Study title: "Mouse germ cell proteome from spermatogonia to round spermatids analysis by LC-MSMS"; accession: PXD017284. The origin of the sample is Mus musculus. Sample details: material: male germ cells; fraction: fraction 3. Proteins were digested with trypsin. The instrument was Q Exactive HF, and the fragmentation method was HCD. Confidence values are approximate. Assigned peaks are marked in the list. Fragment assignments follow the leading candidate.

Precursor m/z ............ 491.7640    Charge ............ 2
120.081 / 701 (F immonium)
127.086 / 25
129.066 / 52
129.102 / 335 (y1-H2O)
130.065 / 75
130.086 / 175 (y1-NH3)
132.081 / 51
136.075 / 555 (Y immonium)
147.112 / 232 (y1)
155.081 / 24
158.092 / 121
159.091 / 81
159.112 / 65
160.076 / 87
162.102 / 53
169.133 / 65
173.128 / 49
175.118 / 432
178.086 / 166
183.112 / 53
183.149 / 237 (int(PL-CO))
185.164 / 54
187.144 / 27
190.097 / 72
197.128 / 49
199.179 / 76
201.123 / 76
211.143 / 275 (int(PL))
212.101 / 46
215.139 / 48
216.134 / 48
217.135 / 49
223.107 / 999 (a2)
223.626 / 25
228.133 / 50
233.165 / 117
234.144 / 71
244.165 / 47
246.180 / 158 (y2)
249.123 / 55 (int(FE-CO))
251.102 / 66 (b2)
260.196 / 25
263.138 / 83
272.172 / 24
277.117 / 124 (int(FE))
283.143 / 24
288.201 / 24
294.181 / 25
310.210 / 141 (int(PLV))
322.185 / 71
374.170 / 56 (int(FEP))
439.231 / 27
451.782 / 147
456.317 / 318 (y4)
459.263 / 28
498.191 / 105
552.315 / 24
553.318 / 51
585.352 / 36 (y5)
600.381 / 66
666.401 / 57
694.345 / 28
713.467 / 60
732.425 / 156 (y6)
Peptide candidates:
* SYFEPLVK (0.99)
Molecular formula: C48H71N9O13
Mass error: -3.7 ppm
Backbone bonds with an ion: 5 of 7
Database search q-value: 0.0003
From protein: Protein MCM10 homolog (Mcm10, Q0VBD2)
Position in protein: 765-772
Observed mass: 981.513 Da
Residues whose order the peaks leave open: S1-Y2, P5-L6